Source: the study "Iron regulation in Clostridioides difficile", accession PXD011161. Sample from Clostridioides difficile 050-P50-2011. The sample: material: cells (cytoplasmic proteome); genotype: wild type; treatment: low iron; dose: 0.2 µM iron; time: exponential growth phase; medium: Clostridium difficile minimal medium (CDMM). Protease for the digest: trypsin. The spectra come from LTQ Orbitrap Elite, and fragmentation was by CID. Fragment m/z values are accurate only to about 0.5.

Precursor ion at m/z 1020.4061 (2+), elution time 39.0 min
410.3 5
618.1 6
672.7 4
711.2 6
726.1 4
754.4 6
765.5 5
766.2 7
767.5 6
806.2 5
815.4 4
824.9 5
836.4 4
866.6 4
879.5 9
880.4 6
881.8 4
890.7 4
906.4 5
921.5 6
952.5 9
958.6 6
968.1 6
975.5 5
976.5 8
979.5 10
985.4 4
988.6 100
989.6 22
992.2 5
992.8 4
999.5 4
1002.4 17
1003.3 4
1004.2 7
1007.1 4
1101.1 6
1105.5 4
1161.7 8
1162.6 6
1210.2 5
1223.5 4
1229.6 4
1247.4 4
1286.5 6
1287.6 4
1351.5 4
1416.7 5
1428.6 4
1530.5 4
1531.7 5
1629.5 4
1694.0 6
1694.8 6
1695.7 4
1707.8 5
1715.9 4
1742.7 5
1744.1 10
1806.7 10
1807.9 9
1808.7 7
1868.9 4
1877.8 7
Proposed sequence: SEREDM[Oxidation]DYEDEDYISK
Probability: 90%
Calculated monoisotopic mass: 2038.7950 Da
Cleavages seen: 4 of 15
From protein: Flagellar M-ring protein (fliF, Q18CY4)
Neutral mass: 2038.798 Da
Residues the ladder does not order: S1-D7, Y8-D10, E11-D12, Y13-I14, S15-K16
Peak labels:
- 754.4: y6
- 1161.7: y9
- 879.5: b7
- 1286.5: b10
- 1530.5: b12
- 1806.7: b14
- 880.4: b7 isotope
- 1162.6: y9 isotope
- 1287.6: b10 isotope